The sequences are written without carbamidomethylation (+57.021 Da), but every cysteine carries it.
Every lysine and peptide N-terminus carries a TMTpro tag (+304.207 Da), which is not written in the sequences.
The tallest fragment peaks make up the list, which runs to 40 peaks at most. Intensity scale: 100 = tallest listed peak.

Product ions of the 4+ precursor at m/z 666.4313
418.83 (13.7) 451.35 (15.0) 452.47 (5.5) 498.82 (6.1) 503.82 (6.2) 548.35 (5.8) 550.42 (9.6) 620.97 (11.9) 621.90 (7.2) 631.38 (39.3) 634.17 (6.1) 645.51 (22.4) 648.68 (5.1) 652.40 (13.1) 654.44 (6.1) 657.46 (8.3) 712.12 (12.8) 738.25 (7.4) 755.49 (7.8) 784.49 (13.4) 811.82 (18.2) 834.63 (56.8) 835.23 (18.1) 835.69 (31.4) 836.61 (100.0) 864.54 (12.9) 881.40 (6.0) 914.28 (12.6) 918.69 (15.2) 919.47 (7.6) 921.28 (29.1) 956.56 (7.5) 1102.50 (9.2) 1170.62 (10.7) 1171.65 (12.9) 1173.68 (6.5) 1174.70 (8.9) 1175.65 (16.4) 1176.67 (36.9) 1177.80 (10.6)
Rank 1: KVVAFSPVTELKK
Match confidence: 0.99
Mods: only the fixed ones; Monoisotopic mass: 2661.6939 Da; Intensity explained: 36%; From protein: ATP-dependent 6-phosphofructokinase, liver type (Pfkl, P12382); Position in protein: 715-727; Taxon: Mus musculus; Measured neutral mass: 2661.696 Da; Residues whose order the peaks leave open: K1-V2, P7-E10, L11-K12
Ion assignments: 836.61 -> b2; 918.69 -> b3-NH3; 451.35 -> y1; 418.83 -> b2^2; 864.54 -> y10^2; 712.12 -> y7^2; 914.28 -> y11^2; 620.97 -> b6^2; 755.49 -> y8^2; 738.25 -> b12^3; 503.82 -> b4^2; 498.82 -> y3^2; 654.44 -> y6-H2O^2; 452.47 -> y1+i

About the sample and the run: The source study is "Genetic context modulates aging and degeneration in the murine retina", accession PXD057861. The sample was sourced from Mus musculus. Digested with trypsin. MS/MS on Orbitrap Eclipse, fragmentation by CID. Fragments were measured at unit resolution, so match them within 0.5 m/z.